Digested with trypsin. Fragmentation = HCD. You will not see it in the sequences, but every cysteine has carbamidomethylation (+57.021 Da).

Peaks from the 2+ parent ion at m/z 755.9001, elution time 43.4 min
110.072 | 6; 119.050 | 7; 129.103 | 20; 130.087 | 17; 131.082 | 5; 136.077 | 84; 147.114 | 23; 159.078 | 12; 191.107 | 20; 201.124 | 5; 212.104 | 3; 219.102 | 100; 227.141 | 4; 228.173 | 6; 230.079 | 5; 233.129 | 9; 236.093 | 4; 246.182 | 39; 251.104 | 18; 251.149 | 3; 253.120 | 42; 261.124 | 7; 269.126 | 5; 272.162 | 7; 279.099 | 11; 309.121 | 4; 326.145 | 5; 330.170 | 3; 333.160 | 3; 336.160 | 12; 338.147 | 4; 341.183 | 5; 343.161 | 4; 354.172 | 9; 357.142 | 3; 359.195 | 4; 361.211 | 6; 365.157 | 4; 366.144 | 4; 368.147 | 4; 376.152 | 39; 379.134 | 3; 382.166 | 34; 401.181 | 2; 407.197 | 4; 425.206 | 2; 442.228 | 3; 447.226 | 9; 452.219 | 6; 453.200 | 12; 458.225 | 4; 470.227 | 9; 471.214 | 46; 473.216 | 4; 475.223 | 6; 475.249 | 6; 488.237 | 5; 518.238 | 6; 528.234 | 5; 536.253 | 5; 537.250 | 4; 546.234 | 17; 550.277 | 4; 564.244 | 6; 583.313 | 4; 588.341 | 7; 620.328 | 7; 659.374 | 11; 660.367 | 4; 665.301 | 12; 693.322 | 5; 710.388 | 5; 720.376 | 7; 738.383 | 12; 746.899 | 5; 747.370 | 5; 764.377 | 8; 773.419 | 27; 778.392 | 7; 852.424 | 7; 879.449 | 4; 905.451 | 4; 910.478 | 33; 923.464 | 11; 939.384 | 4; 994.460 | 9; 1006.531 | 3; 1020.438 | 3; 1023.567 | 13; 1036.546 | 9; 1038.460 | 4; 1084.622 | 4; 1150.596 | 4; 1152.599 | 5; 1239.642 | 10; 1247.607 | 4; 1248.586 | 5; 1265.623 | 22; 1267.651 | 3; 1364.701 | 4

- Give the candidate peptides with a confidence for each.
  TGLSQ(deam)LHNALNDVK, probability 0.99

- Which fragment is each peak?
  147.114: y1; 246.182: y2; 361.211: y3; 475.249: y4; 588.341: y5; 659.374: y6; 773.419: y7; 910.478: y8; 1023.567: y9; 1152.599: y10; 1239.642: y11; 620.328: y11^2; 159.078: b2; 272.162: b3; 359.195: b4; 488.237: b5; 738.383: b7; 852.424: b8; 923.464: b9; 1036.546: b10; 1150.596: b11; 1265.623: b12; 1364.701: b13; 129.103: y1-H2O; 130.087: y1-NH3; 228.173: y2-H2O; 458.225: y4-NH3; 447.226: y8-NH3^2; 1006.531: y9-NH3; 341.183: b4-H2O; 470.227: b5-H2O; 471.214: b5-NH3; 583.313: b6-H2O; 720.376: b7-H2O; 905.451: b9-H2O; 1247.607: b12-H2O; 1248.586: b12-NH3; 131.082: a2; 710.388: a7; 746.899: precursor-H2O^2; 330.170: internal-LSQ(deam); 343.161: internal-LND; 110.072: imm. H

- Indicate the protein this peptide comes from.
  Exocyst complex component 3 (EXOC3, O60645), residues 60 to 73.